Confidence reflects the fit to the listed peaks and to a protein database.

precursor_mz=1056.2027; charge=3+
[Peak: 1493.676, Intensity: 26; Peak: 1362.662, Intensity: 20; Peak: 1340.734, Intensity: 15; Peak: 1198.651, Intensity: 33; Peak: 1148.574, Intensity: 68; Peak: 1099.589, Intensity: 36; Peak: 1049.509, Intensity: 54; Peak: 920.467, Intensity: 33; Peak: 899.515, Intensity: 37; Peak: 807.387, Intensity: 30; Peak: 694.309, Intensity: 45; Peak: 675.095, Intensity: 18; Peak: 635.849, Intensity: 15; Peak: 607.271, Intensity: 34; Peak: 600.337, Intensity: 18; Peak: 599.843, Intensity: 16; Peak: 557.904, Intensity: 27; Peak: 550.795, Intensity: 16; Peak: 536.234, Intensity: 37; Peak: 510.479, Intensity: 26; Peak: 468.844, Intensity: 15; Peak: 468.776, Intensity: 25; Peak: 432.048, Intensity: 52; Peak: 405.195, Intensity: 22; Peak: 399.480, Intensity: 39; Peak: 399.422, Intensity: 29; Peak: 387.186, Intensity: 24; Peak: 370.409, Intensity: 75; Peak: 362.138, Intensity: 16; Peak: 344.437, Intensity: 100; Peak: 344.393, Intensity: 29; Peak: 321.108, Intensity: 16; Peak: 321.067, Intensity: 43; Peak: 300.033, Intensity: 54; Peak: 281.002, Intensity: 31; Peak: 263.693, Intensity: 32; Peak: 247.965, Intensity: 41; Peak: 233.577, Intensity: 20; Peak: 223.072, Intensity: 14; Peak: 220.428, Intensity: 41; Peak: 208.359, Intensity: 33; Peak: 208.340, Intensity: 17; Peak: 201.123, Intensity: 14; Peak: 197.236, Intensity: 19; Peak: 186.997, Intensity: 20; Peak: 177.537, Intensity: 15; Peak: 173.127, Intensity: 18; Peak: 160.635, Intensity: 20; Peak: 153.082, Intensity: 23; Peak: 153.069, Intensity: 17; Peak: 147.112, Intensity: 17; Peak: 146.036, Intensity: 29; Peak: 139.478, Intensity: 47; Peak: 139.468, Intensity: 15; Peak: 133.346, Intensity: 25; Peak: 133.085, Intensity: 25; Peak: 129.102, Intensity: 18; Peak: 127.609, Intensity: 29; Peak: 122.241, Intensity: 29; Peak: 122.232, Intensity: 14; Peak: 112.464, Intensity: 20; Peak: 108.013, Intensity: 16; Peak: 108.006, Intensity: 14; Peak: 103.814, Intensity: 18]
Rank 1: SITKDQIIEAVAAMSVM(ox)DVVELISAMEEK
Match confidence: 65%
Alternative assignments: SITKDQIIEAVAAM(ox)SVMDVVELISAMEEK (35%)
From protein: Large ribosomal subunit protein bL12 (rplL, P0A7K4)
Interpreted peaks for the first candidate: 129.10 (y1-H2O) | 147.11 (y1) | 173.13 (a2) | 201.12 (b2) | 362.14 (int. VM(ox)D) | 387.19 (y3-H2O) | 405.20 (y3) | 536.23 (y4) | 607.27 (y5) | 694.31 (y6) | 807.39 (y7) | 899.52 (b8) | 920.47 (y8) | 1049.51 (y9) | 1099.59 (b10) | 1148.57 (y10) | 1198.65 (b11) | 1340.73 (b13) | 1362.66 (y12)

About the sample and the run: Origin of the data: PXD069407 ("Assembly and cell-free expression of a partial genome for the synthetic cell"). Proteolytic enzyme: trypsin. Tandem mass spectra were obtained on Q Exactive.